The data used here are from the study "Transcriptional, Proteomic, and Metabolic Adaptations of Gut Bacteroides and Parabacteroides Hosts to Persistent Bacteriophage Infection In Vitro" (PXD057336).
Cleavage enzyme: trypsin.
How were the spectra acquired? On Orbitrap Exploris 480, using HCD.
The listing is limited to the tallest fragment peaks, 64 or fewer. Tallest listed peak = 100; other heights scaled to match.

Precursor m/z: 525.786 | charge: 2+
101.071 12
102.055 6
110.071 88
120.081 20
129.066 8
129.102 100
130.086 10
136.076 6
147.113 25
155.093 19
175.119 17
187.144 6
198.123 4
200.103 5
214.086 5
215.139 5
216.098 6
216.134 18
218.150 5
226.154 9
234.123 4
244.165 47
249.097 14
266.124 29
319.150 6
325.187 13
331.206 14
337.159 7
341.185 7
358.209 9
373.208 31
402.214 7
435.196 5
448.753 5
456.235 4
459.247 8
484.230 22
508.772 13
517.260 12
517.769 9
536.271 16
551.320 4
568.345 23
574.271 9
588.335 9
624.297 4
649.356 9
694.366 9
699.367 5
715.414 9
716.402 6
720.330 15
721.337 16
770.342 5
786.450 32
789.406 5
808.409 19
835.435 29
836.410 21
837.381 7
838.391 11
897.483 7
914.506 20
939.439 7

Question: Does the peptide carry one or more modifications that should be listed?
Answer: No reportable modification.

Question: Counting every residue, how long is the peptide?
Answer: Residue count: 8.

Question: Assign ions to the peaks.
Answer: y(1)+ +K at 147.113, y(3)+ +PE at 373.208, y(4)+ +Y at 536.271, y(5)+ +I at 649.356, y(6)+ +W at 835.435, b(2)+ +SK at 216.134, b(3)+ +W at 402.214, y(1)-H2O+ at 129.102, y(1)-NH3+ at 130.086, b(2)-H2O+ at 198.123, imm(E) at 102.055, imm(Y) at 136.076

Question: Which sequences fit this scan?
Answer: SKWIYPEK
ID confidence: 0.90
Could also be: SKWIYEPK [0.05]
The peaks leave doubt about the order of one residue pair.

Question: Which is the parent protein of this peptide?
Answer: Lipoprotein (BT_4489, Q89Z88, Bacteroides thetaiotaomicron), residues 388 to 395 (not unique: other genes encoding it, 3).

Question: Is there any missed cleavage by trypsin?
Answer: 1, namely after K2.

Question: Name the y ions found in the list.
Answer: y1, y3, y4, y5 and y6.

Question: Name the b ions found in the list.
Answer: b2 and b3.